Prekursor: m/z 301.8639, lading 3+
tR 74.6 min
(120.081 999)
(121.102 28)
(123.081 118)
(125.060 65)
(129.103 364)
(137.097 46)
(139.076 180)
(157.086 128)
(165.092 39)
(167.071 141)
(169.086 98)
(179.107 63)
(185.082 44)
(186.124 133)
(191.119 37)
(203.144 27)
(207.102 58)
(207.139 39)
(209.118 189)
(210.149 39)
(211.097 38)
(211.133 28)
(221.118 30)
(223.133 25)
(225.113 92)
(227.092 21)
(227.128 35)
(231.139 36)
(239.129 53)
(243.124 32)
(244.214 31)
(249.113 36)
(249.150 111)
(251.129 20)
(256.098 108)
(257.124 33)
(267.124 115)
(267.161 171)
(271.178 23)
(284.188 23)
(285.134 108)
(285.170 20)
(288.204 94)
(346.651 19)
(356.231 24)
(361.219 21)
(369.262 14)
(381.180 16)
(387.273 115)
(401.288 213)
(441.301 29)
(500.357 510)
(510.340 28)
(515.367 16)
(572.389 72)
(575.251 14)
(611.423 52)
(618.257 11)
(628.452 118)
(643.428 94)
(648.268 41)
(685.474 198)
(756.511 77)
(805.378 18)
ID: FAGKVLRL (prob. 95%)
Modifications: none
Chemical formula: C43H74N12O9
Precursor mass error: -0.3 ppm
Protein's organism: Homo sapiens
Precursor neutral mass: 902.570 Da
Assigned peaks: 120.081 = F immonium, 191.119 = a2, 271.178 = y2-NH3, 288.204 = y2, 356.231 = int AGKV, 369.262 = int VLR, 401.288 = y3, 500.357 = y4, 611.423 = y5-NH3, 628.452 = y5, 685.474 = y6, 756.511 = y7

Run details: The sample originates from Homo sapiens. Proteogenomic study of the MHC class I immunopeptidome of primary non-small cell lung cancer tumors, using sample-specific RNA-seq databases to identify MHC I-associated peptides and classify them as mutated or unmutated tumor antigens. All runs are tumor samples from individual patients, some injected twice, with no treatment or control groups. Sample conditions: material: lung tumor tissue; clinical group: non-small cell lung carcinoma; extract: MHC class I immunoprecipitation (W6/32), eluted peptides. No digest: the peptides were measured without adding a protease. Recorded on orbitrap.